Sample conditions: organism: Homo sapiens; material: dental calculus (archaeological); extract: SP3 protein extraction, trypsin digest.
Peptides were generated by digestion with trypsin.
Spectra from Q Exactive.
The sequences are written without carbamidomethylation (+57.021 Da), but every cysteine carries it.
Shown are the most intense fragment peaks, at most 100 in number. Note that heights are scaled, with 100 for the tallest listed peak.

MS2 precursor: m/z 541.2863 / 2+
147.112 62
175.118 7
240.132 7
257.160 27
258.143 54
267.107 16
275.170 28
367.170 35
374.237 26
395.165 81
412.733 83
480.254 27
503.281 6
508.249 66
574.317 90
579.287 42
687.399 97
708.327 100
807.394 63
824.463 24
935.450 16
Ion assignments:
147.112	y_1+ +K
275.170	y_2+ +Q
374.237	y_3+ +V
503.281	y_4+ +E
574.317	y_5+ +A
687.399	y_6+ +L
824.463	y_7+ +H
412.733	y_7++
395.165	b_4+
508.249	b_5+ +L
579.287	b_6+ +A
708.327	b_7+ +E
807.394	b_8+ +V
935.450	b_9+ +Q
257.160	y_2-H2O+
258.143	y_2-NH3+
367.170	a_4+
480.254	a_5+
267.107	int(EH)
Candidate peptides:
1) GAEHLAEVQK - confident, 99%
Mods: none
Elemental formula: C46H76N14O16
Explained intensity: 99%
Bond coverage: 7 of 9
Neutral mass: 1080.558 Da